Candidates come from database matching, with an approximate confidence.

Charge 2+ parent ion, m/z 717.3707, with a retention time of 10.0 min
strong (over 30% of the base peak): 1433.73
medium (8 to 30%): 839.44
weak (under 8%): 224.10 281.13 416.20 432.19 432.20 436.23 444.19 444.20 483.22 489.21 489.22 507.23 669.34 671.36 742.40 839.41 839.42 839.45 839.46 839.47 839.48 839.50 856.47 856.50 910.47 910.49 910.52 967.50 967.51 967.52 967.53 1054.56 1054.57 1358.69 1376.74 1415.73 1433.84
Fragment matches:
| m/z | ion |
|---|---|
| 856.47 | y8 |
| 507.23 | b6 |
| 1358.69 | b14 |
| 671.36 | y6-NH3 |
| 742.40 | y7-NH3 |
| 839.45 | y8-NH3 |
| 910.49 | y9-NH3 |
| 967.51 | y10-NH3 |
| 1054.56 | y11-NH3 |
| 432.19 | b5-H2O |
| 489.21 | b6-H2O |
| 1433.73 | parent |
Candidate: [-17.0265]-QPGPSGAPAQRATRG (tentative)
Measured neutral mass: 1432.727 Da

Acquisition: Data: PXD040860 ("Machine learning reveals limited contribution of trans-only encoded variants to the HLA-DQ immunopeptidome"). The sample comes from Homo sapiens. The sample: run type: fraction series; strain: IHW09100; material: HLA-homozygous B lymphoblastoid cells; medium: RPMI with 15% fetal bovine serum and sodium pyruvate; extract: HLA-DQ-bound peptides (SPVL3 antibody affinity eluate); fraction: RP-HPLC fraction 15. Digestion protocol: none (no protease). Acquisition instrument: TripleTOF 5600.